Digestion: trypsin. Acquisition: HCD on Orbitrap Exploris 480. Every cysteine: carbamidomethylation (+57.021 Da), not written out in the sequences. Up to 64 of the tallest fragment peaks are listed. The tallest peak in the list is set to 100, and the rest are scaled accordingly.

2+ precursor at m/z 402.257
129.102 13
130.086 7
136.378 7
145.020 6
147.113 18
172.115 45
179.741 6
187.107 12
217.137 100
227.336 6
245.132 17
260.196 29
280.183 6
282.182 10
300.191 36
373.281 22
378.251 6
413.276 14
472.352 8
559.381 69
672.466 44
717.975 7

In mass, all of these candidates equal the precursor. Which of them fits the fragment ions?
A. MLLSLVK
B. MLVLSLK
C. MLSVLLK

C = MLSVLLK.

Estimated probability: 0.99
Ion assignments:
147.113	y1
260.196	y2
373.281	y3
472.352	y4
559.381	y5
672.466	y6
245.132	b2
129.102	y1-H2O
130.086	y1-NH3
217.137	a2
187.107	int SV
282.182	int LSV-H2O
300.191	int LSV
413.276	int LSVL